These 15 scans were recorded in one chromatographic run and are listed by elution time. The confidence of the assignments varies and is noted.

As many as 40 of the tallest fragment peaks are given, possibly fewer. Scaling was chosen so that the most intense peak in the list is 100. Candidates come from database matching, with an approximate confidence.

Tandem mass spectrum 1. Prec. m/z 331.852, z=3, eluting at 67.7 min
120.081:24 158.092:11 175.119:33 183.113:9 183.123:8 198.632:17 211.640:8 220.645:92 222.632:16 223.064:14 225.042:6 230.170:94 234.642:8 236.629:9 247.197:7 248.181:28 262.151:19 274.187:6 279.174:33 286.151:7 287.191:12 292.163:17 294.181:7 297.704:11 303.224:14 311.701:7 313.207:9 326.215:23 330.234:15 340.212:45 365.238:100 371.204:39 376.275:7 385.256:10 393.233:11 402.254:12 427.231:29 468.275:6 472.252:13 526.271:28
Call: unknown

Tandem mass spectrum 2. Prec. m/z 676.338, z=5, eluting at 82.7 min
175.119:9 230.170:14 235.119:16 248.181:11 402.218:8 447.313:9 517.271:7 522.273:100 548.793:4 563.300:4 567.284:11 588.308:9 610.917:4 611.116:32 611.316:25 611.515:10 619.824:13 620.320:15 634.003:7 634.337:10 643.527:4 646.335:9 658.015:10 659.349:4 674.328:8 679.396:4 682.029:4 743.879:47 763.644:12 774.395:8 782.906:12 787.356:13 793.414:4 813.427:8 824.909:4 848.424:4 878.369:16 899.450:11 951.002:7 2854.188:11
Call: not identified

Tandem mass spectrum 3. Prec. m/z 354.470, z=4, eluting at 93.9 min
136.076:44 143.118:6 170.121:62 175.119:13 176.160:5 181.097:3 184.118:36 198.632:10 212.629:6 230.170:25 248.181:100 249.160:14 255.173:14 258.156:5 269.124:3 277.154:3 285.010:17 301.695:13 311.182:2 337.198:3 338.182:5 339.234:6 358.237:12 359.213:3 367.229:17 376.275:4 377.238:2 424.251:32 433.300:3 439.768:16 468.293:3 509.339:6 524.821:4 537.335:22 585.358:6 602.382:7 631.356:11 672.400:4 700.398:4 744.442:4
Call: [TMT6plex]-GHLLIHSRPR, long shot, 35% or anything else, likely, 65%
Annotation: y1 (175.119), b2(2+) (212.629), intact tag (230.170), y4(2+) (258.156), b2 (424.251), y7(2+) (439.768), a3 (509.339), b3 (537.335)

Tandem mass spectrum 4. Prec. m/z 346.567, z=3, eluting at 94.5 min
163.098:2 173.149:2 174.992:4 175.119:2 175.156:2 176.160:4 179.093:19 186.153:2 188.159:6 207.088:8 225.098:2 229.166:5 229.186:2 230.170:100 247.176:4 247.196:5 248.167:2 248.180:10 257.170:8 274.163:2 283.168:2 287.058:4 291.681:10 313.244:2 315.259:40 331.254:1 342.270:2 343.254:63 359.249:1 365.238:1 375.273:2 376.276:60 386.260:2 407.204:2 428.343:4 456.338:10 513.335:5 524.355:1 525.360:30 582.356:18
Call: not identified

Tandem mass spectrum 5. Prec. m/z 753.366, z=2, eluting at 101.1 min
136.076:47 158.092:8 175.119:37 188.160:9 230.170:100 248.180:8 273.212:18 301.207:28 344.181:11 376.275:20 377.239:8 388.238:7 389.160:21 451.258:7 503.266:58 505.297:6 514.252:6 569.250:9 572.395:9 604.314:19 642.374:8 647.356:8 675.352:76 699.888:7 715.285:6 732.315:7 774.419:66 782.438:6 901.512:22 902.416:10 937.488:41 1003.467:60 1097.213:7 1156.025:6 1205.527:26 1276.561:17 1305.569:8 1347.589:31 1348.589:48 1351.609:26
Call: no reliable match

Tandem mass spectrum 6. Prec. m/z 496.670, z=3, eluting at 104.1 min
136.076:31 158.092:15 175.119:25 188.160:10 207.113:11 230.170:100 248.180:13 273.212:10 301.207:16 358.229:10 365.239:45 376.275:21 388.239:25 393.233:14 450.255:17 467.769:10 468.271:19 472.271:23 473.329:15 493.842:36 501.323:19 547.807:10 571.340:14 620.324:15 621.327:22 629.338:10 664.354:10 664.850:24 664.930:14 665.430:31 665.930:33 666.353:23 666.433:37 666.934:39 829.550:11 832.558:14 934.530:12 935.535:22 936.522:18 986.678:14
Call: no peptide assigned

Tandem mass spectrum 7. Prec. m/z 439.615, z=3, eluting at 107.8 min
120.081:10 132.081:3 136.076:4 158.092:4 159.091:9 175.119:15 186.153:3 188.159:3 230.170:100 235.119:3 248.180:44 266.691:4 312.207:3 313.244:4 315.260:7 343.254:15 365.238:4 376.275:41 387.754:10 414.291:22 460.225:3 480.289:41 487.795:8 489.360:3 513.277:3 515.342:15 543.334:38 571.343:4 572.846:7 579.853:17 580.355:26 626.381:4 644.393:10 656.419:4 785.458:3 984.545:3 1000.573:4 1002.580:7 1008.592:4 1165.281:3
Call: [TMT6plex]-LAELERK[TMT6plex], very likely, 95%
Monoisotopic mass: 1315.8229 Da; Protein: F-box only protein 28 (FBXO28, Q9NVF7)
Annotation: intact tag (230.170), y2(2+) (266.691), a1 (315.260), b1 (343.254), y1 (376.275), y4(2+) (387.754), b2 (414.291), y6(2+) (487.795), a3 (515.342), b3 (543.334), y3-NH3 (644.393), b4 (656.419), b5 (785.458)

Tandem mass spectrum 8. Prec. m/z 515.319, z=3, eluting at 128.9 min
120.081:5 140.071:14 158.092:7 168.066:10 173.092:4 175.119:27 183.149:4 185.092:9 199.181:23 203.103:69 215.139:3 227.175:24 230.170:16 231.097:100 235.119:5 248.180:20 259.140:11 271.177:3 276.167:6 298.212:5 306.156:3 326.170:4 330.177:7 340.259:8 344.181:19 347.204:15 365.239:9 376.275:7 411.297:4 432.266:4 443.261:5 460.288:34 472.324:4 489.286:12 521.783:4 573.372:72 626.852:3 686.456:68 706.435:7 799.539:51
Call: no reliable match

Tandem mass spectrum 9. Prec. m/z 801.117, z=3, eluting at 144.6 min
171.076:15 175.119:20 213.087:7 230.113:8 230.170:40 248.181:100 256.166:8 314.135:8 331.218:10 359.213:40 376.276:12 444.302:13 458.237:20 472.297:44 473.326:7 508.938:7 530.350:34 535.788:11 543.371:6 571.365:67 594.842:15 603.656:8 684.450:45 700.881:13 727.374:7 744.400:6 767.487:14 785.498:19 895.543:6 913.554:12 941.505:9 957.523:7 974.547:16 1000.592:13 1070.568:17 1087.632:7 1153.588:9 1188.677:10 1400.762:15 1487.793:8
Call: none found

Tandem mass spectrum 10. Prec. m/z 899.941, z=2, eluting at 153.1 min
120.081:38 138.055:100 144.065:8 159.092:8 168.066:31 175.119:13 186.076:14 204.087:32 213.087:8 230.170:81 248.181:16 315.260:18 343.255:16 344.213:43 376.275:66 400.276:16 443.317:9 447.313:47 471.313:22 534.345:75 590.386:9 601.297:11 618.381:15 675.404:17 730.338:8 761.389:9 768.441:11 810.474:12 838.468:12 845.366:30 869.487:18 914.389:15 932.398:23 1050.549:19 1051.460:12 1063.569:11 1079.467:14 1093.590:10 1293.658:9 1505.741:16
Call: no reliable match

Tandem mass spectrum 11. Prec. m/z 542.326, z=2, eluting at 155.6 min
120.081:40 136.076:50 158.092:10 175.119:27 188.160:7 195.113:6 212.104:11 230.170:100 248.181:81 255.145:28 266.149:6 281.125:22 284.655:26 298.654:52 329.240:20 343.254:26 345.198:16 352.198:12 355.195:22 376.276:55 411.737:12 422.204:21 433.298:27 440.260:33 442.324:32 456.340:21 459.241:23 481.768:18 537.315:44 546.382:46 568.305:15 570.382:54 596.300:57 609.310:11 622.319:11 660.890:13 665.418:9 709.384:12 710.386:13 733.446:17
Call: no peptide assigned

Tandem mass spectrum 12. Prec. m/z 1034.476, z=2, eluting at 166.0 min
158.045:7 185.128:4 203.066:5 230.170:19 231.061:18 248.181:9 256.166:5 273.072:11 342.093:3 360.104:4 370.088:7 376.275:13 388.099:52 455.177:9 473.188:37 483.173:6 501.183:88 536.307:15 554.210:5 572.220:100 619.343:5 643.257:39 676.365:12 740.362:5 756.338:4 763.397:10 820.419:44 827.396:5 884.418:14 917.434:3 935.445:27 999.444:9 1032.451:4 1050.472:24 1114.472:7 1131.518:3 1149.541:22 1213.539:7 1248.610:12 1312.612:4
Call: none found

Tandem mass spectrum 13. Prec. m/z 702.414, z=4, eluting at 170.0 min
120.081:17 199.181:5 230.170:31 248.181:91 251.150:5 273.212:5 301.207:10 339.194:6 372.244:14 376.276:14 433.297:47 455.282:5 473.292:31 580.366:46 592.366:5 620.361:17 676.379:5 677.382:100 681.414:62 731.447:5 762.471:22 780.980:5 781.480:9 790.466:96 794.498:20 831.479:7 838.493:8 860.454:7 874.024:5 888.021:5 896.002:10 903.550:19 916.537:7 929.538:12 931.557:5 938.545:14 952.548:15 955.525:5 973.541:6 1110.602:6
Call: unknown

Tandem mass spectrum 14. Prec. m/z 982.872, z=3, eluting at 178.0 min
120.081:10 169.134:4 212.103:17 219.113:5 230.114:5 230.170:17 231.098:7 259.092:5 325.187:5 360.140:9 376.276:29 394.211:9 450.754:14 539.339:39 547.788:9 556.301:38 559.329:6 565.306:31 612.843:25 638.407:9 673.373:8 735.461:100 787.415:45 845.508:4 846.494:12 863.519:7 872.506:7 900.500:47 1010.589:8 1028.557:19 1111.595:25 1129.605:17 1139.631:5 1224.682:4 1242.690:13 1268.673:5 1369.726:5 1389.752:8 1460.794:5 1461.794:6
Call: not identified

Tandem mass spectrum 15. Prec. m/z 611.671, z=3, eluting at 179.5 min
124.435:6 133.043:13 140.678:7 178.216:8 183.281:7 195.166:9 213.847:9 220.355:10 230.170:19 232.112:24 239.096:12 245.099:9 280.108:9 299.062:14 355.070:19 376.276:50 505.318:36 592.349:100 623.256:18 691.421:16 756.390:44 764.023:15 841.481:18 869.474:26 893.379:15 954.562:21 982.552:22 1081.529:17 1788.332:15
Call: [Acetyl]-SDILRELLC[Carbamidomethyl]VSEK[TMT6plex], near certain, 98%
Monoisotopic mass: 1831.9916 Da; Protein: Inositol polyphosphate 1-phosphatase (INPP1, P49441)
Annotation: C(cam) immonium (133.043), intact tag (230.170), y1 (376.276), y2 (505.318), y3 (592.349), y4 (691.421), b6 (756.390), a7 (841.481), b7 (869.474), a8 (954.562), b8 (982.552)

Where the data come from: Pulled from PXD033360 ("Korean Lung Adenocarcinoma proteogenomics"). Sample species: Homo sapiens. Conditions of this sample: material: lung tissue; clinical group: never-smoker lung adenocarcinoma without EGFR or ALK alteration; extract: tryptic peptides, high-pH reversed-phase fraction, global proteome; fraction: 3. Digestion was done with trypsin. Mass spectrometer: Q Exactive. Fragmentation method: HCD.